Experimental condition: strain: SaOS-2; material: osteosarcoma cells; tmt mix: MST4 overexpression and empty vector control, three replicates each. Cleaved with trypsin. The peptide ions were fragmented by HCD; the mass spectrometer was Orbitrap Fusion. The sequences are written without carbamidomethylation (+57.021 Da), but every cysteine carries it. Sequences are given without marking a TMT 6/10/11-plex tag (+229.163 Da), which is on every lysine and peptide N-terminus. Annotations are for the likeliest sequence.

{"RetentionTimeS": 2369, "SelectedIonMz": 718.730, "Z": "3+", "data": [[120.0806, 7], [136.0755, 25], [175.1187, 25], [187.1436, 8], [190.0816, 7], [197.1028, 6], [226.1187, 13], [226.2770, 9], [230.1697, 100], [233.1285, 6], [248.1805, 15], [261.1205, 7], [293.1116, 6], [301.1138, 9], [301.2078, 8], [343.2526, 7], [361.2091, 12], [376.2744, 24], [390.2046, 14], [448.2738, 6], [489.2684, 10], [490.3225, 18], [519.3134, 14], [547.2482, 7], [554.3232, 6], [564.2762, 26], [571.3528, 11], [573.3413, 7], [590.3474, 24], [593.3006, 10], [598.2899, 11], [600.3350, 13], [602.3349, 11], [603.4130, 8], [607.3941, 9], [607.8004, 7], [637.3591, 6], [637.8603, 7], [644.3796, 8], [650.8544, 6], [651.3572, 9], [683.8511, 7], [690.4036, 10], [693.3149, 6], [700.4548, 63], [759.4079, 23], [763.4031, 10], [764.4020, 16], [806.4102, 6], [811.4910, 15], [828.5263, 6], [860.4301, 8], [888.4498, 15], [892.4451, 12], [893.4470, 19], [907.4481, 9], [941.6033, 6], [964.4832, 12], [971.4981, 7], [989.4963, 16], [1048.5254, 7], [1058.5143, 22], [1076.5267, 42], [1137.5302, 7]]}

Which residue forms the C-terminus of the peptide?
That is lysine (K).

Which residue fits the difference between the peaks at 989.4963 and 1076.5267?
Measured gap 87.0304 versus residue mass 87.0320: a match to serine (S).

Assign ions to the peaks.
y1+	376.2744
y2+	490.3225
y4+	700.4548
y6+	941.6033
b1+	343.2526
b3+	573.3413
b4+	644.3796
b5+	759.4079
b6+	888.4498
b7+	989.4963
b8+	1076.5267
y5-NH3+	811.4910
b7-H2O+	971.4981
b8-H2O+	1058.5143
b9-H2O++	598.2899
tag ion	230.1697

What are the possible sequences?
LETADETSHLQPLNK
Confidence in the match: 99%
Other candidates: nothing close

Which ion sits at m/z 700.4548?
The ion y4+ accounts for m/z 700.4548: the last 4 residues (PLNK), charge 1+.

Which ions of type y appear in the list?
y1, y2, y4 and y6.

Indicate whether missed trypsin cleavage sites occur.
None present.